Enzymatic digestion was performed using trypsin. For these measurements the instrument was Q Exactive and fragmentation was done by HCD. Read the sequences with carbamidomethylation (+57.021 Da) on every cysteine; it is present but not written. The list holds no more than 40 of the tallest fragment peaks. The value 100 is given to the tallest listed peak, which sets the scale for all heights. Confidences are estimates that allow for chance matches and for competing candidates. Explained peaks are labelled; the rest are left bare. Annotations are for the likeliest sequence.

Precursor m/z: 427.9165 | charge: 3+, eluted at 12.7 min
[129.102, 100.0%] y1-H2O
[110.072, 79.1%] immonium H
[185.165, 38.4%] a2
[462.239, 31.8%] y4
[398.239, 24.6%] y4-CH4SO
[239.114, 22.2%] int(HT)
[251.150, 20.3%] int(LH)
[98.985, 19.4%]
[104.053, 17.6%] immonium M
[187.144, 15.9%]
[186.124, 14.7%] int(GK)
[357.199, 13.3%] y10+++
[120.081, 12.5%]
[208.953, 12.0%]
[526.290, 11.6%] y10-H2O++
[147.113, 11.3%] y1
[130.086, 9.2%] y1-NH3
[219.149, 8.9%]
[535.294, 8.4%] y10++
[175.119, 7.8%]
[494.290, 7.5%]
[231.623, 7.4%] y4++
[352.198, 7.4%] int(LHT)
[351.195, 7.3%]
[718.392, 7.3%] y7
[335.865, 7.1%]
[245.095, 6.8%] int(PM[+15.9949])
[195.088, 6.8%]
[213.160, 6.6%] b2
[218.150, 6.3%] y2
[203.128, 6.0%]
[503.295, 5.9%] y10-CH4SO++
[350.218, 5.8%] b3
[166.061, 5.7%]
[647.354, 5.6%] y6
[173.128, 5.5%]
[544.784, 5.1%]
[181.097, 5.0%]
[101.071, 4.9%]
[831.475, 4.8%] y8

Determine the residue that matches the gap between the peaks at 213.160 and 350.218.
Subtraction gives 137.058, which matches the residue mass of histidine (H) (137.059).

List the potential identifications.
1) VLHTLAGKPM[+15.9949]AK | 0.99